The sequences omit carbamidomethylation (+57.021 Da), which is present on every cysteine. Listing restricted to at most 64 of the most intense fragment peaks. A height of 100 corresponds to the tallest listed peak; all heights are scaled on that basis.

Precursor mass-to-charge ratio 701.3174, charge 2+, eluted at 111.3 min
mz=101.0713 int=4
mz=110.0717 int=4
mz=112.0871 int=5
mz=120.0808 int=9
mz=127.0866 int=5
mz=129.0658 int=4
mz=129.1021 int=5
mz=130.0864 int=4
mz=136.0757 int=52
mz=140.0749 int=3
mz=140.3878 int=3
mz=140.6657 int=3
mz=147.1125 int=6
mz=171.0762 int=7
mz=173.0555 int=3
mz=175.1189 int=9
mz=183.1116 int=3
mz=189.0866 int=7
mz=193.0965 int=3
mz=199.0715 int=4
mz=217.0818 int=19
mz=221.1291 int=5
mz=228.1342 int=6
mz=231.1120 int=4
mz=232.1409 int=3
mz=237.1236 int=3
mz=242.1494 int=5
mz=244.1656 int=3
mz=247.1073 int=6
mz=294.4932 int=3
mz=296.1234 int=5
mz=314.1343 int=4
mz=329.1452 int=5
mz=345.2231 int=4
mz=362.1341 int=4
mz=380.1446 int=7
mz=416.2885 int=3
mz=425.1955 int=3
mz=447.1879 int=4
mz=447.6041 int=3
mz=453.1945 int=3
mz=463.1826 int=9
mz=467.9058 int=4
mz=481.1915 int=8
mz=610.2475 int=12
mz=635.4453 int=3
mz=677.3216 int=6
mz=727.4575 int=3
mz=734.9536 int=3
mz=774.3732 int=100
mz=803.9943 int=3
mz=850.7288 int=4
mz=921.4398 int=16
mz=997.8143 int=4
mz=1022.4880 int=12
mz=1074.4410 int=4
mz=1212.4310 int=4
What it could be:
* TDYTFPSEANTR: near certain, 99%
PTMs: none
Precursor mass error: -0.4 ppm
Bond coverage: 6 of 11
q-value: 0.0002
Source protein: Fibronectin type III domain containing protein (Bm4801, A0A4E9F3V9)
Order not fixed by the main ion series: T1-D2, S7-T11
What each peak is: 175.12 = y1 | 677.32 = y6 | 774.37 = y7 | 921.44 = y8 | 1022.49 = y9 | 217.08 = b2 | 380.14 = b3 | 481.19 = b4 | 199.07 = b2-H2O | 362.13 = b3-H2O | 463.18 = b4-H2O | 610.25 = b5-H2O | 189.09 = a2 | 453.19 = a4 | 296.12 = PSE-H2O internal | 314.13 = PSE internal | 112.09 = immonium R-NH3 | 120.08 = immonium F | 136.08 = immonium Y

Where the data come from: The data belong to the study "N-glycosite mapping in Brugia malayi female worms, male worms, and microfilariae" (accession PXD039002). Material from Brugia malayi was analysed. Conditions of this sample: material: whole worms; time: adult male; treatment: PNGase F deglycosylation in 18O water; extract: total tryptic peptides (no enrichment). Proteolysis: trypsin. These spectra were measured on Q Exactive.